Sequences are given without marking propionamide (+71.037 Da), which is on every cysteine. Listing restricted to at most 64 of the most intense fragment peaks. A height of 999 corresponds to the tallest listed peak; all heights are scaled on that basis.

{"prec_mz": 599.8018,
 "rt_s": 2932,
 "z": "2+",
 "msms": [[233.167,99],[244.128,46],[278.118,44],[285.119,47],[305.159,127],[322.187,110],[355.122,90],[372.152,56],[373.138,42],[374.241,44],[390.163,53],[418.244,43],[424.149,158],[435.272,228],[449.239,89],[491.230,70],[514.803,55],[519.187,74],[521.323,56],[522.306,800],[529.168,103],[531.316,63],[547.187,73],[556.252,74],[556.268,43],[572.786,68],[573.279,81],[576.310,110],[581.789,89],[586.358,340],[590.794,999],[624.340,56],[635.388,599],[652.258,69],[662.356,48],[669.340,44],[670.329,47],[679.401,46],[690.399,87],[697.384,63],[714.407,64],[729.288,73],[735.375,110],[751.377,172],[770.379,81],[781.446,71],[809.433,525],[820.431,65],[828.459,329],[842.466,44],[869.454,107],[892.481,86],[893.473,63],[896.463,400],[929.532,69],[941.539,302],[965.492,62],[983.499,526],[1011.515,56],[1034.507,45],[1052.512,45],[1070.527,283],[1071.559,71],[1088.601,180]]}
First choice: QSSSCLSLFR
Est. probability: 0.99
Elemental formula: C50H83N15O17S; Bond coverage: 8 of 9; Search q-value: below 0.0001; Observed mass: 1197.589 Da; Termini: one end was not made by the enzyme
Assigned peaks: {"prec-H2O^2": 590.794, "y4": 522.306, "y5": 635.388, "y8": 983.499, "y6": 809.433, "y7": 896.463, "y9": 1070.527, "y3": 435.272, "y2-NH3": 305.159, "y2": 322.187, "b5-NH3": 547.187, "y8-H2O": 965.492, "b4-H2O": 372.152, "b4": 390.163, "b3-H2O": 285.119, "y9-H2O": 1052.512, "y3-NH3": 418.244, "b4-NH3": 373.138}

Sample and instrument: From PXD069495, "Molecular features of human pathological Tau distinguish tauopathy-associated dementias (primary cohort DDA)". The sample comes from Homo sapiens. Experimental condition: material: cerebral cortex; clinical group: chronic traumatic encephalopathy; extract: sarkosyl-insoluble fraction. Protein digestion was performed with trypsin. The experiment used timsTOF Pro as its mass spectrometer.